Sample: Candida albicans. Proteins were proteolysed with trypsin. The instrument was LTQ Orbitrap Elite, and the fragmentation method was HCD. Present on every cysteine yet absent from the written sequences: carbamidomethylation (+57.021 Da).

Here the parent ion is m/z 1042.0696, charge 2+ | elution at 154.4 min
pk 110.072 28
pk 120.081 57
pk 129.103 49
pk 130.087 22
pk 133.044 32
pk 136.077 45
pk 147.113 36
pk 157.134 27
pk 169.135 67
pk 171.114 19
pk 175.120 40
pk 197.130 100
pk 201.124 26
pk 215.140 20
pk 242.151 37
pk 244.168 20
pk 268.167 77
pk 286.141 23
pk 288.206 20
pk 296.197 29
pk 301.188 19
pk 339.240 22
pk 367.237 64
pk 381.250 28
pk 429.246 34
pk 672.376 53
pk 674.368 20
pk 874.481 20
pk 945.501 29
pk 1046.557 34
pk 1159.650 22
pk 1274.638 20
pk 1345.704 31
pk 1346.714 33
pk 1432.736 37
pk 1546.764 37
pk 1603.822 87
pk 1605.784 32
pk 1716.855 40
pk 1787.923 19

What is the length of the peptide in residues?
A total of 20 residues.

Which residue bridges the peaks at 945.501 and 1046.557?
Peak-to-peak difference 101.056; matches threonine (T), residue mass 101.048.

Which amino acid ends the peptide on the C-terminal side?
Arginine, i.e. R.

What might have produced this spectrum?
1. VPVALGNSGELTATVAEWIR: 99%

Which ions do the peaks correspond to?
169.135 a2
171.114 int. VA
175.120 y1
197.130 b2
201.124 int. TV
215.140 int. LT
242.151 int. ALG
268.167 int. PVA
288.206 y2
296.197 b3
339.240 a4
367.237 b4
381.250 int. PVAL
674.368 y5
874.481 y7
945.501 y8
1046.557 y9
1159.650 y10
1345.704 y12
1346.714 y12 13C
1432.736 y13
1546.764 y14
1603.822 y15
1787.923 y17